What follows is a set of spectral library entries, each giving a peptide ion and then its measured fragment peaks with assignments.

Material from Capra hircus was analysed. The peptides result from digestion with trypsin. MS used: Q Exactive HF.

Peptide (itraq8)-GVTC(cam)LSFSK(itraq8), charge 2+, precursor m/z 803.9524
101.0257|5.5
110.0714|11.1
133.0430|11.2 = immonium C(cam)
139.0865|15.8
141.0934|22.1
143.1100|9.0
145.1007|23.9
147.1093|40.0
149.1167|16.0
157.0973|9.3
159.1047|20.6
163.1122|9.1
201.1827|78.3
203.1835|73.2
205.1902|44.7
219.1933|35.0
221.1946|30.7
223.2011|16.6
227.4108|10.5
227.4382|8.9
246.1295|6.7
262.0885|8.3
274.1216|4.8
296.6182|5.2
296.6676|4.9
300.1501|5.0
305.2090|18.8 = intact tag
316.1522|6.1
320.1649|6.0
324.0005|6.4
343.1425|7.1
361.2334|5.7
362.2304|100.0 = b1+
395.1804|5.9
433.3046|44.9 = a2+
451.3141|27.1 = y1+
461.2987|52.9 = b2+
468.2461|5.9
538.3478|31.6 = y2+
544.3329|17.9 = b3-H2O+
562.3485|27.9 = b3+
631.3645|15.6
667.3919|7.4
685.4153|21.7 = y3+
694.3812|19.1 = a4+
722.3772|37.2 = b4+
744.4433|11.6
772.4529|22.2 = y4+
807.4669|12.8 = a5+
835.4720|24.7 = b5+
885.5426|7.4 = y5+
894.4934|7.5 = a6+
904.4860|17.5 = b6-H2O+
922.4897|21.6 = b6+
1041.5538|9.0
1045.5740|10.5 = y6+
1051.5560|6.5 = b7-H2O+
1069.5660|9.1 = b7+
1146.6118|11.7 = y7+
1245.7231|5.3
1302.7085|41.6
1388.7146|11.8
1442.7749|8.5
1446.8148|9.3
Confidence: very strong

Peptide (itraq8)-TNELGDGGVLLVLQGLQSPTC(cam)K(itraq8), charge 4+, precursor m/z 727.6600
101.0707|26.8 = immonium Q
102.0555|10.1 = immonium E
129.1024|5.9
143.1043|8.2
143.1179|10.4 = LG-CO internal
145.1003|14.3
147.1094|9.3
153.1078|5.5
171.1134|14.1 = LG internal
171.4328|5.3
185.1658|17.5 = VL-CO internal
186.0877|10.7 = QG internal
199.1822|11.9 = LL-CO internal
201.1821|19.8
213.1605|19.2 = VL internal
214.1216|5.9
216.0987|6.2 = QS internal
219.1927|17.0
221.1946|7.8
225.1254|8.7
227.1755|24.8 = LL internal
230.0786|9.8 = GDG internal
242.1509|23.9 = LQ internal
299.1713|26.5 = LQG internal
305.2103|12.5 = intact tag
307.6591|6.0
325.1790|6.0
326.2450|12.1 = VLL internal
356.7031|6.1 = y3++
383.2713|6.8
388.2484|8.4
398.2371|6.5 = VLQG internal
405.2262|30.3 = y4++
406.2570|10.8 = b1+
412.2526|7.9 = LQGL internal
451.3127|39.8 = y1+
496.2519|10.3
515.7505|8.0
520.2994|19.8 = b2+
524.7633|17.8
573.2587|6.8
574.2990|7.1
611.3472|37.0 = y2+
621.3486|7.5 = a3+
630.8364|6.2
649.3438|61.5 = b3+
712.3922|18.5 = y3+
722.3806|7.6
762.4304|22.1 = b4+
791.4410|6.4 = y4-H2O+
809.4429|55.3 = y4+
819.4552|11.6 = b5+
896.4837|33.9 = y5+
934.4817|17.0 = b6+
991.5028|7.1 = b7+
1007.5294|6.9 = y6-NH3+
1048.5206|100.0 = b8+
1119.5946|12.5 = y7-H2O+
1147.5839|62.7 = b9+
1149.6211|6.0
1194.6616|9.0 = y8+
1260.6793|23.6 = b10+
2228.9243|5.7
2885.8350|8.8
Confidence: strong

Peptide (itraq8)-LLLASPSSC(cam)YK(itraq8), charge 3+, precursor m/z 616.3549
105.0660|2.6
129.1020|1.3
133.0430|4.3 = immonium C(cam)
136.0756|8.3 = immonium Y
139.0868|3.6
141.0906|5.5
141.1027|3.6
143.1040|2.7
145.1006|5.6
147.1088|10.1
149.1165|3.3
157.0970|6.8 = SP-CO internal
159.1039|1.7
163.1108|1.7
165.1175|1.5
167.0814|3.3 = SP-H2O internal
185.0924|5.3 = SP internal
201.1828|7.6
203.1837|5.8
205.1902|2.5
219.1935|6.0
221.1947|5.8
223.2010|3.5
227.4131|1.9
236.1033|1.0
248.0702|1.2 = SC(cam) internal
254.1140|4.2 = SPS-H2O internal
272.1231|1.4 = SPS internal
296.1061|1.8
304.2259|2.9
305.2084|13.5 = intact tag
322.2343|1.2
322.7350|1.4
323.1351|1.4
390.2979|10.6 = a1+
417.3038|1.8
418.2928|100.0 = b1+
451.3145|12.4 = y1+
489.3668|11.1
503.3833|3.3 = a2+
516.3738|2.5
517.3613|60.3
523.7686|1.4
531.3773|28.2 = b2+
588.4357|5.1
614.3771|7.6 = y2+
644.4617|14.7 = b3+
715.4980|7.0 = b4+
774.3911|1.8
774.5495|1.1
784.5198|4.0 = b5-H2O+
802.5283|4.0 = b5+
861.4376|2.5 = y4+
948.4687|2.4 = y5+
1045.5266|1.2 = y6+
Confidence: very strong

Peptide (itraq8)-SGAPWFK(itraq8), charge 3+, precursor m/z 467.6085
101.0714|6.2
102.0556|5.0
103.0544|3.2
110.0711|3.1
125.0708|20.8
129.1020|8.2
130.0652|21.2
132.0807|2.4
136.0753|4.4
139.0872|6.6
141.0929|6.7
141.1030|6.5
143.1041|5.5
145.1002|9.0
147.1093|18.7
149.1166|6.7
153.1080|16.6
157.0984|2.8
159.0912|25.9 = immonium W
159.1053|4.1
163.1116|6.3
170.0600|4.4
171.1983|2.5
175.1197|2.9
187.0883|2.6
201.1830|35.8
203.1840|20.6
205.1904|13.3
213.1155|3.3
215.1216|6.9
216.1307|2.2
219.1925|23.6
221.1945|14.5
223.2016|8.5
233.1319|3.9
256.1446|23.1 = PW-CO internal
284.1399|16.3 = PW internal
299.6966|3.3 = y2++
304.2242|2.8
305.2082|12.5 = intact tag
362.2328|2.2
374.2290|12.7
380.1988|3.1
392.2394|15.8 = b1+
421.2729|3.8 = a2+
424.2837|2.5
431.2534|14.9 = b2-H2O+
448.2719|3.3
449.2625|64.7 = b2+
450.2601|10.6
451.3151|48.8 = y1+
452.3274|9.8
491.3075|2.7
492.3044|52.1 = a3+
502.2892|5.5 = b3-H2O+
520.2999|100.0 = b3+
598.3823|31.1 = y2+
617.3524|4.5 = b4+
620.3495|2.8
674.3776|2.2
735.3756|5.3
775.4370|6.2 = a5+
784.4669|4.0 = y3+
803.4304|2.2 = b5+
Confidence: very strong

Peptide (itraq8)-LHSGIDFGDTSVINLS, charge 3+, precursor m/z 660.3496
102.0551|7.2
110.0712|40.1 = immonium H
133.0432|17.1
136.0758|8.8
141.0926|9.1
145.1005|14.2
147.1097|13.7
155.1176|8.1
159.0913|9.0
160.1141|24.2
163.1125|8.6
170.8740|6.9
170.9928|7.3
171.0765|11.0
175.1190|12.4
183.1115|8.0
185.1291|10.9
195.1126|8.5
200.1394|27.0 = IN-CO internal
201.1836|22.0
203.1838|19.4
205.1909|9.7
213.1242|9.1
219.1929|14.6
221.1947|11.6
227.4348|12.8
227.9551|7.6
228.1351|17.1 = IN internal
229.1211|7.0
259.0933|9.1
278.1777|7.4 = b2++
305.2071|13.0
321.6949|8.4 = b3++
323.2193|8.7
341.2009|10.2 = b4-H2O++
350.2062|18.5 = b4++
366.7125|7.4
392.7518|13.4
406.7485|11.5 = b5++
418.2938|39.3 = b1+
451.3154|29.1
463.7639|8.5
464.2616|100.0 = b6++
523.7977|19.1
527.3564|8.2 = a2+
537.7982|27.1 = b7++
555.3552|23.2 = b2+
566.3082|18.8 = b8++
614.8135|10.3 = b9-H2O++
623.8175|49.7 = b9++
642.3933|7.0 = b3+
652.3504|7.2
665.3350|30.9 = b10-H2O++
674.3524|8.8 = b10++
686.8432|17.7
699.4086|7.3 = b4+
699.8440|32.6
708.8510|11.0 = b11-H2O++
731.4156|11.2
732.4205|11.6
831.4760|8.0
848.5042|8.5
849.5031|9.7
927.5125|17.6 = b6+
Confidence: very strong